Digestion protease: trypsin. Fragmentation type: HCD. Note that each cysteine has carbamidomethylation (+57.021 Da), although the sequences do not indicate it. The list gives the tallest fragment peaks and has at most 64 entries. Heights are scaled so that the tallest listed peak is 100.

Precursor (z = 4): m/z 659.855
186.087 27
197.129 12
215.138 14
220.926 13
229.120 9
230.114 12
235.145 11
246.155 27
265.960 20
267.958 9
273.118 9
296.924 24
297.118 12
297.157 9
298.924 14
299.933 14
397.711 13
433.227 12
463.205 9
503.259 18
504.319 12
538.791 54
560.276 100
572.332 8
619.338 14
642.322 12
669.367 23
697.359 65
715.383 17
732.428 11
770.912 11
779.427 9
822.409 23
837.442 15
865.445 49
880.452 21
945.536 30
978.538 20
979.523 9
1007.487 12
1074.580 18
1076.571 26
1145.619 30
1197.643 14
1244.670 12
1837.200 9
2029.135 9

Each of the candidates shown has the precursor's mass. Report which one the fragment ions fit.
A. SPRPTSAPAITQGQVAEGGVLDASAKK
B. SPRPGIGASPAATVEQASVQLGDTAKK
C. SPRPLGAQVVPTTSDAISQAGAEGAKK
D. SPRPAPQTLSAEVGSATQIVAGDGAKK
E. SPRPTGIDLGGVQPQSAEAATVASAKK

Which one? A, SPRPTSAPAITQGQVAEGGVLDASAKK.

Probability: 99%
Ion assignments: 230.114 [ASA internal]; 397.711 [b8++]; 433.227 [b9++]; 504.319 [y5+]; 619.338 [y6+]; 669.367 [a7+]; 697.359 [b7+]; 715.383 [y15++]; 732.428 [y7+]; 770.912 [y16-NH3++]; 779.427 [y16++]; 837.442 [b17-H2O++]; 865.445 [b9+]; 945.536 [y10+]; 978.538 [b10+]; 1074.580 [y11+]; 1145.619 [y12+]; 1244.670 [y13+]